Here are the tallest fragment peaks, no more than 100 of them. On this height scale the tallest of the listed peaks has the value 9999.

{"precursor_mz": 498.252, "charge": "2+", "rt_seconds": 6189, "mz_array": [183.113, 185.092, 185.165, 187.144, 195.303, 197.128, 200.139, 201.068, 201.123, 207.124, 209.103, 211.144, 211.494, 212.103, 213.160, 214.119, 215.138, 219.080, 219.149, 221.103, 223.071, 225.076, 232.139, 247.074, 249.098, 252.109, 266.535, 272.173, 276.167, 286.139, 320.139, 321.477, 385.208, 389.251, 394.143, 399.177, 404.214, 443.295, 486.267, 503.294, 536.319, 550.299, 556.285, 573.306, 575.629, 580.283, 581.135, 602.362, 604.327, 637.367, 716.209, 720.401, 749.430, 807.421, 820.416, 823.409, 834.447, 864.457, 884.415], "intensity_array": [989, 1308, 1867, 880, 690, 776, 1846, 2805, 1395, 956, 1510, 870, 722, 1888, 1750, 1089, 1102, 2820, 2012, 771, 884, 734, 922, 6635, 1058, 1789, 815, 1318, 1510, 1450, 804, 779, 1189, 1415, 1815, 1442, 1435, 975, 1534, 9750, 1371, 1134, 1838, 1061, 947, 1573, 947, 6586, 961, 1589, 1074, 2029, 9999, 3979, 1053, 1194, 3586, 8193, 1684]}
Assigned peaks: 276.17 is y2 +TR | 389.25 is y3 +I | 503.29 is y4 +N | 602.36 is y5 +V | 749.43 is y6 +F | 864.46 is y7 +D | 247.07 is b2 +MD | 394.14 is b3 +F | 486.27 is y4-NH3 | 219.08 is a2 | 187.14 is internal-IT-CO | 197.13 is internal-IT-H2O | 214.12 is internal-VN | 215.14 is internal-IT
Sequences that fit: {"MDFVNITR": "near certain, 99%"}
Modified residues: none
Formula: C43H70N12O13S
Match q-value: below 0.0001
From protein: Uncharacterized protein (CT1410, Q8KCK5)
Protein's organism: Chlorobaculum tepidum
Neutral mass: 994.489 Da

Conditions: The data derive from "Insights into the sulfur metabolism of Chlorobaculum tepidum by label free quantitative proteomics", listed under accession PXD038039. The sample under study is from Chlorobaculum tepidum TLS. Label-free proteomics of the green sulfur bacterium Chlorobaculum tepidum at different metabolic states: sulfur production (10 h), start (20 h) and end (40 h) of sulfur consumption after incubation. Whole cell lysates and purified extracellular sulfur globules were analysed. Recorded for this sample: material: whole cell lysate; time: 40 hours post incubation. Proteins were subjected to digestion with trypsin. Method used for fragmentation: HCD.